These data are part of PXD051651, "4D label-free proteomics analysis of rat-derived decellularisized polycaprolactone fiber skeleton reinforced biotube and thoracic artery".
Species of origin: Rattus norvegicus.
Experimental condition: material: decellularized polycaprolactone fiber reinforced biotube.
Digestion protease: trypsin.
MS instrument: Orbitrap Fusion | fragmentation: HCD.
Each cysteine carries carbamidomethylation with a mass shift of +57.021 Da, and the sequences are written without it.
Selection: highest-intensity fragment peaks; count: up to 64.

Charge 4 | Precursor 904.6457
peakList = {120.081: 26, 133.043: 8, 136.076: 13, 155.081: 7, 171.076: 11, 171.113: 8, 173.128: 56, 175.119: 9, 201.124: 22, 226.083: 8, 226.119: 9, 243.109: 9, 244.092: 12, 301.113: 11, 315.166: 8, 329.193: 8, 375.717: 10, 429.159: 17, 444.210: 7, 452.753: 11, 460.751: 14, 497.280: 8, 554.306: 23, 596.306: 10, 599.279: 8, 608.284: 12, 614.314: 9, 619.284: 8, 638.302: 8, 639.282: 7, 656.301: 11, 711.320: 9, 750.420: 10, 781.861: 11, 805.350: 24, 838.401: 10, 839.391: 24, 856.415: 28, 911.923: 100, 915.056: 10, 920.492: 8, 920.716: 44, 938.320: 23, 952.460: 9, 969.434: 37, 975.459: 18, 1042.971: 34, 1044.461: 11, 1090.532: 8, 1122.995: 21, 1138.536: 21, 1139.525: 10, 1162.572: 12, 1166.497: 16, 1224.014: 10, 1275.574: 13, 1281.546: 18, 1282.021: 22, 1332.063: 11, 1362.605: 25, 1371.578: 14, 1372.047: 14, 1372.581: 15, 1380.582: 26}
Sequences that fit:
1) TVNEGLNQPTDDSCFDPYTVSHYAVGEEWER (very high, 99%)
Precursor error: +0.1 ppm; Share of listed intensity explained: 68%; Bonds covered: 19 of 30; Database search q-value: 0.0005; Protein: Fibronectin (Fn1, P04937); Protein positions: 2283-2313; Organism: Rattus norvegicus; Stretches of unproven order: T1-V2, G5-L6, N7-Q8, T10-D11, P17-Y18, T19-V20, H22-Y23, A24-V25, G26-E27, E28-E30
Peak labels: 175.12 = y1; 619.28 = y4; 805.35 = y6; 975.46 = y8; 1275.57 = y10; 1362.61 = y11; 781.86 = y13^2; 911.92 = y15^2; 608.28 = y15^3; 969.43 = y16^2; 1042.97 = y17^2; 1123.00 = y18^2; 1166.50 = y19^2; 1224.01 = y20^2; 1332.06 = y22^2; 1380.58 = y23^2; 920.72 = y23^3; 201.12 = b2; 315.17 = b3; 444.21 = b4; 614.31 = b6; 856.42 = b8; 596.31 = b6-H2O; 838.40 = b8-H2O; 839.39 = b8-NH3; 173.13 = a2; 171.11 = internal GL; 226.08 = internal NE-H2O; 226.12 = internal QP; 243.11 = internal NQ; 244.09 = internal NE; 301.11 = internal NEG; 429.16 = internal PTDD; 120.08 = Imm-F; 133.04 = Imm-C(cam); 136.08 = Imm-Y